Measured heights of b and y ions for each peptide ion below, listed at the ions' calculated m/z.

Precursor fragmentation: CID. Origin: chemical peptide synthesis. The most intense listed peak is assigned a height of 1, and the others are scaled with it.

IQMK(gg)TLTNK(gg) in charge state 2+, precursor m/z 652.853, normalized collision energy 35
242.150 0.420 [b2]
261.156 0.660 [y1]
308.168 0.010 [b4^2+]
345.693 0.020 [y5^2+]
358.692 0.030 [b5^2+]
373.190 0.120 [b3]
375.199 0.500 [y2]
415.234 0.020 [b6^2+]
466.762 0.010 [y6^2+]
476.246 0.650 [y3]
522.779 0.020 [b8^2+]
532.282 0.150 [y7^2+]
589.330 0.360 [y4]
596.311 0.910 [y8^2+]
615.328 0.400 [b4]
690.378 0.570 [y5]
716.376 0.210 [b5]
829.460 0.500 [b6]
930.508 0.490 [b7]
932.516 0.360 [y6]
1044.551 0.430 [b8]
1063.556 1.000 [y7]

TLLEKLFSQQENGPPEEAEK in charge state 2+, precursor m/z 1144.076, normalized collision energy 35
328.223 0.020 [b3]
347.193 0.070 [y3]
457.266 0.100 [b4]
476.235 0.120 [y4]
550.249 0.020 [y10^2+]
585.361 0.080 [b5]
594.835 0.020 [b10^2+]
605.278 0.020 [y5]
614.278 0.010 [y11^2+]
659.356 0.010 [b11^2+]
678.307 0.030 [y12^2+]
698.445 0.440 [b6]
702.330 0.180 [y6]
716.378 0.030 [b12^2+]
721.823 0.010 [y13^2+]
744.888 0.030 [b13^2+]
793.415 0.020 [b14^2+]
799.383 0.820 [y7]
841.941 0.030 [b15^2+]
845.513 0.510 [b7]
851.900 0.040 [y15^2+]
856.405 0.760 [y8]
906.462 0.030 [b16^2+]
915.947 0.240 [y16^2+]
932.545 0.130 [b8]
970.448 0.530 [y9]
980.468 0.180 [y17^2+]
1006.502 0.040 [b18^2+]
1037.010 0.400 [y18^2+]
1060.604 0.240 [b9]
1071.023 0.090 [b19^2+]
1093.552 0.010 [y19^2+]
1099.490 0.450 [y10]
1188.662 0.170 [b10]
1227.549 0.260 [y11]
1317.705 0.290 [b11]
1355.607 0.210 [y12]
1431.748 0.380 [b12]
1442.639 1.000 [y13]
1488.769 0.440 [b13]
1585.822 0.090 [b14]
1589.708 0.800 [y14]
1682.875 0.010 [b15]
1702.792 0.350 [y15]
1811.917 0.130 [b16]
1830.887 0.050 [y16]
1940.960 0.170 [b17]
1959.929 0.020 [y17]

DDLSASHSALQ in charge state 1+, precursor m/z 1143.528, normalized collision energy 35
555.289 0.060 [y5]
642.321 0.060 [y6]
713.358 0.030 [y7]
726.305 0.100 [b7]
800.390 0.040 [y8]
813.337 0.180 [b8]
884.374 0.350 [b9]
913.474 0.180 [y9]
997.458 1.000 [b10]
1028.501 0.110 [y10]